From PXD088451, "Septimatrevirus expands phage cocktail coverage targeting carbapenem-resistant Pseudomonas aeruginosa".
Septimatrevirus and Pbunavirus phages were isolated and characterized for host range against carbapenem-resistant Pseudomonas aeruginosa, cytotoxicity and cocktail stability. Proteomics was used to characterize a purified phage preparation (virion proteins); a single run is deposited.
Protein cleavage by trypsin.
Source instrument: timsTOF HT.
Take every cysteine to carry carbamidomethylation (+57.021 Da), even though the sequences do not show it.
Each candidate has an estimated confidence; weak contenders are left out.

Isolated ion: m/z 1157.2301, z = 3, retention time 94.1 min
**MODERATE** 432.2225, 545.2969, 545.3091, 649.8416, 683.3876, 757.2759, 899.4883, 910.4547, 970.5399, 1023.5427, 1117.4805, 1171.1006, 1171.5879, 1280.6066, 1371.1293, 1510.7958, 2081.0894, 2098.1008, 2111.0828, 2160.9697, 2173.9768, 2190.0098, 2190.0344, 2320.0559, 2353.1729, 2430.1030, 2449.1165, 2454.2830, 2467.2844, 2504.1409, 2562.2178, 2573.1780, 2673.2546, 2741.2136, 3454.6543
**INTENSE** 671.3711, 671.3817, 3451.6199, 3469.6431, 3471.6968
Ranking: {"DEQPDLVLLQEIDDGSSATDDQDQLALIQER": "tentative, 60%"}
Marked peaks: 432.2225 = y(3), 545.3091 = y(4), 910.4547 = b(8), 1023.5427 = b(9), 1280.6066 = y(23)(2+), 2190.0098 = y(20), 2430.1030 = y(22)-NH3, 2673.2546 = y(24), 2741.2136 = b(25), 3469.6431 = precursor